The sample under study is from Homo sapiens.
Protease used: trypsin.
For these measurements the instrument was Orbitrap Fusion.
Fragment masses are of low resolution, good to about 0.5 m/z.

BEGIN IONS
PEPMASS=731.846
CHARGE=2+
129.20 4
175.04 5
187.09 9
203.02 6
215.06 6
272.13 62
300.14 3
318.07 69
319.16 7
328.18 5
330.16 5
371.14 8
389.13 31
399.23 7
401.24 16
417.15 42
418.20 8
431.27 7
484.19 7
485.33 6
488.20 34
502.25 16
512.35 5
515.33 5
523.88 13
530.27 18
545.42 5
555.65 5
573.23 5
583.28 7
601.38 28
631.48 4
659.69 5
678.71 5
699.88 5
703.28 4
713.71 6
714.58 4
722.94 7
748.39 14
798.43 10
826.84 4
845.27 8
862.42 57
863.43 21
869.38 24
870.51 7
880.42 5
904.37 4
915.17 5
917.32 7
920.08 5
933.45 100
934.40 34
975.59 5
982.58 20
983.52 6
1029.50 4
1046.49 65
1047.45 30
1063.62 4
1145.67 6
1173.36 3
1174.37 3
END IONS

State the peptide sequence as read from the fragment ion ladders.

Neutral precursor mass: 1461.677 Da, from m/z 731.846 at charge 2+.

y ladder, read from the C-terminal end, beginning with water plus a proton (19.018):
y2 272.13: +253.11 = possibly P + R (order not shown)
y3 401.24: +129.11 = E
y4 488.20: +86.96 = S
y5 601.38: +113.18 = L/I
y6 748.39: +147.01 = maybe F, or M(+15.99)
y7 862.42: +114.03 = N
y8 933.45: +71.03 = A
y9 1046.49: +113.04 = L/I
y10 1145.67: +99.18 = V
How far from the last y ion to MH+? 317.01 = possibly M + W (order not shown)

b series read N-terminus first; origin at a proton (1.007):
b2 203.02: +202.01 = possibly A + M, or C + V, or D + S, or T + T (order not shown)
b3 318.07: +115.05 = D
b4 417.15: +99.08 = V
b5 530.27: +113.12 = L/I
b? 975.59: +445.32 = residues not identified by this step

The steps fix [202.01 Da]DVLAN[147.01 Da]LSE[253.11 Da], where a mass stands for residues that they leave open. Any L could be I.

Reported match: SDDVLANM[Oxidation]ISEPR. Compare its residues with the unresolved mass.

- SD: calculated 202.059, observed 202.01
- M[Oxidation]: calculated 147.035, observed 147.01
- PR: calculated 253.154, observed 253.11
Peptide mass: 1461.677 Da (calculated).

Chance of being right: 99%
Fragment assignments:
203.02 → b(2)
272.13 → y(2)
300.14 → b(3)-H2O
318.07 → b(3)
389.13 → a(4)
399.23 → b(4)-H2O
401.24 → y(3)
417.15 → b(4)
418.20 → b(4) isotope
488.20 → y(4)
502.25 → a(5)
512.35 → b(5)-H2O
523.88 → y(9)++
530.27 → b(5)
601.38 → y(5)
722.94 → p-H2O++
748.39 → y(6)
862.42 → y(7)
863.43 → y(7) isotope
933.45 → y(8)
934.40 → y(8) isotope
975.59 → b(9)
1029.50 → y(9)-NH3
1046.49 → y(9)
1047.45 → y(9) isotope
1145.67 → y(10)